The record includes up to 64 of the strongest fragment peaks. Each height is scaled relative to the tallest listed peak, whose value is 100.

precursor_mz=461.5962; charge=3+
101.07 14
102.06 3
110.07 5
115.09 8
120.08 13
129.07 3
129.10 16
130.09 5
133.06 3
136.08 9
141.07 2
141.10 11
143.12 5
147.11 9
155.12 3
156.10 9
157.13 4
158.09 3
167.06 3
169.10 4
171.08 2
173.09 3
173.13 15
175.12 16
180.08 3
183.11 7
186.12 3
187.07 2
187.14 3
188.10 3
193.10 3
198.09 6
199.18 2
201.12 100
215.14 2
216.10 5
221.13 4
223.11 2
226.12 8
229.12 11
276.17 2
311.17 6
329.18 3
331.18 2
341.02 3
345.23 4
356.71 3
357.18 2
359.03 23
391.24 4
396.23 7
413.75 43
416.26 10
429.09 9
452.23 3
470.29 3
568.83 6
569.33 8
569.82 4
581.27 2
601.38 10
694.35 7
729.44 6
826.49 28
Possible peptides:
- DIQSLPQK[Carbamidomethyl]AAVR (fairly confident)
Modifications: carbamidomethylation on K8
Intensity explained: 55%
Cleavages seen: 9 of 11
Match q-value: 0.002
Protein: EH domain-containing protein 4 (EHD4, Q9H223)
Species: Homo sapiens
Order not fixed by the main ion series: D1-I2, A10-V11
What each peak is:
101.07: imm(Q)
158.09: y1-NH3
175.12: y1
188.10: internal-QS-CO
198.09: internal-QS-H2O
201.12: a2
216.10: internal-QS
226.12: internal-PQ
229.12: b2
329.18: a3
345.23: y3
356.71: y6-NH3 2+
357.18: b3
413.75: y7 2+
416.26: y4
470.29: y8 2+
568.83: y10-H2O 2+
569.33: y10-NH3 2+
601.38: y5
729.44: y6
826.49: y7

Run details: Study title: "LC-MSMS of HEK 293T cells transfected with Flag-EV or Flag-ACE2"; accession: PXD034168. The biological material was derived from Homo sapiens. Sample details: strain: HEK293T; material: cell lysate; genotype: Flag empty vector; treatment: bait: none (Flag empty vector control); extract: anti-FLAG M2 immunoprecipitation, whole gel lane. The proteins were cleaved with trypsin. Precursors were fragmented using HCD; instrument: Q Exactive HF.